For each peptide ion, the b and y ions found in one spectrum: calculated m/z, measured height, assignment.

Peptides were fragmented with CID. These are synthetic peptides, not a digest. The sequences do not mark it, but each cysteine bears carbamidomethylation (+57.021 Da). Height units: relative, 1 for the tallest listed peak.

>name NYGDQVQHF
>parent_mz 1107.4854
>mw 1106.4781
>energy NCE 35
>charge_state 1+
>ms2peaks
431.204:0.100 <y3>, 450.162:0.050 <b4>
530.272:0.080 <y4>, 578.221:0.030 <b5>
658.331:0.200 <y5>, 677.289:0.120 <b6>
773.358:0.080 <y6>, 805.348:0.140 <b7>
830.379:0.300 <y7>, 942.406:1.000 <b8>
993.442:0.230 <y8>

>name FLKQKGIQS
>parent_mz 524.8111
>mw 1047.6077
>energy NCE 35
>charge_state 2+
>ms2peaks
234.108:0.250 <y2>, 261.160:0.250 <b2>
389.255:0.071 <b3>, 394.735:1.000 <y7++>
404.214:0.054 <y4>, 408.261:0.071 <b7++>
451.277:0.375 <y8++>, 472.290:0.893 <b8++>
517.313:0.964 <b4>, 532.309:0.107 <y5>
645.408:0.161 <b5>, 660.367:0.303 <y6>
702.430:0.036 <b6>, 788.462:0.625 <y7>
815.514:0.339 <b7>

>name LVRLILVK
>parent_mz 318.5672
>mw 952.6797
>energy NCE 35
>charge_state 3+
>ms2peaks
147.113:0.065 <y1>, 180.136:0.054 <y3++>
185.134:0.226 <b3++>, 213.160:0.108 <b2>
236.678:0.011 <y4++>, 241.676:0.043 <b4++>
246.181:0.108 <y2>, 298.218:0.215 <b5++>
354.760:0.065 <b6++>, 359.265:0.570 <y3>
369.261:0.021 <b3>, 371.271:1.000 <y6++>
404.294:0.011 <b7++>, 420.805:0.850 <y7++>
472.349:0.032 <y4>, 482.345:0.108 <b4>
595.429:0.054 <b5>

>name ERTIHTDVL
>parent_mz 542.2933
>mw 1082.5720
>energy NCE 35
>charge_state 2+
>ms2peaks
231.170:0.030 <y2>, 319.174:0.020 <b5++>
346.197:0.010 <y3>, 369.698:0.040 <b6++>
427.212:0.820 <b7++>, 447.245:0.020 <y4>
476.746:1.000 <b8++>, 500.283:0.060 <b4>
584.304:0.040 <y5>, 637.342:0.130 <b5>
738.389:0.040 <b6>, 853.416:0.060 <b7>

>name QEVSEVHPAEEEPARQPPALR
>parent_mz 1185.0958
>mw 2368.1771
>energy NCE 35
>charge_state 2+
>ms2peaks
553.346:0.273 <y5>, 681.404:0.182 <y6>
780.910:0.182 <y14++>, 849.440:0.545 <y15++>
898.974:0.818 <y16++>, 963.495:0.091 <y17++>
1005.595:0.545 <y9>, 1007.011:0.364 <y18++>
1056.545:1.000 <y19++>, 1106.511:0.091 <b10>
1121.067:0.091 <y20++>, 1134.638:0.364 <y10>
1263.680:0.273 <y11>, 1364.596:0.091 <b12>
1560.813:0.273 <y14>

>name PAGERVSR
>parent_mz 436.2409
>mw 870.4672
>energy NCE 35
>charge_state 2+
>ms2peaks
169.097:0.534 <b2>, 175.119:0.904 <y1>
226.119:0.151 <b3>, 256.135:0.055 <b5++>
259.164:1.000 <y4++>, 262.151:0.288 <y2>
305.669:0.055 <b6++>, 323.685:0.110 <y5++>
349.185:0.123 <b7++>, 352.196:0.630 <y6++>
355.161:0.479 <b4>, 361.219:0.589 <y3>
387.714:0.863 <y7++>, 511.262:0.794 <b5>
517.320:0.466 <y4>, 610.331:0.329 <b6>
646.363:0.041 <y5>, 697.363:0.685 <b7>
703.385:0.247 <y6>, 774.422:0.123 <y7>

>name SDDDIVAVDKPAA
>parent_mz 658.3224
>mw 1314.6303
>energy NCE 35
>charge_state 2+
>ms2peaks
258.145:0.220 <y3>, 300.671:0.020 <y6++>
318.093:0.020 <b3>, 385.724:0.040 <y8++>
386.240:0.250 <y4>, 433.120:0.100 <b4>
442.266:0.030 <y9++>, 499.779:0.040 <y10++>
501.267:0.950 <y5>, 529.754:0.060 <b10++>
546.204:0.510 <b5>, 557.293:0.030 <y11++>
578.280:0.090 <b11++>, 600.335:0.760 <y6>
613.799:0.370 <b12++>, 614.806:0.030 <y12++>
645.273:0.450 <b6>, 671.372:1.000 <y7>
716.310:0.470 <b7>, 770.441:0.850 <y8>
815.378:0.760 <b8>, 883.525:0.090 <y9>
930.405:0.270 <b9>, 998.552:0.040 <y10>
1058.500:0.410 <b10>, 1113.579:0.040 <y11>

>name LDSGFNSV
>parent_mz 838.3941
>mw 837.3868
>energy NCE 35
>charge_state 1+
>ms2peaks
316.150:0.030 <b3>, 319.161:0.080 <y3>
373.172:0.020 <b4>, 466.230:0.060 <y4>
520.240:0.440 <b5>, 523.251:0.070 <y5>
610.283:0.490 <y6>, 634.283:0.660 <b6>
721.315:1.000 <b7>, 725.310:0.040 <y7>

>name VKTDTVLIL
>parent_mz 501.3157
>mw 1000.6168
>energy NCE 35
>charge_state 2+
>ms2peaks
228.171:0.160 <b2>, 245.186:0.460 <y2>
329.218:0.010 <b3>, 358.270:0.180 <y3>
379.226:0.130 <b7++>, 435.768:1.000 <b8++>
444.245:0.200 <b4>, 451.781:0.020 <y8++>
457.338:0.140 <y4>, 545.293:0.110 <b5>
558.386:0.030 <y5>, 644.361:0.330 <b6>
757.445:1.000 <b7>, 774.461:0.090 <y7>
870.529:0.630 <b8>, 902.556:0.020 <y8>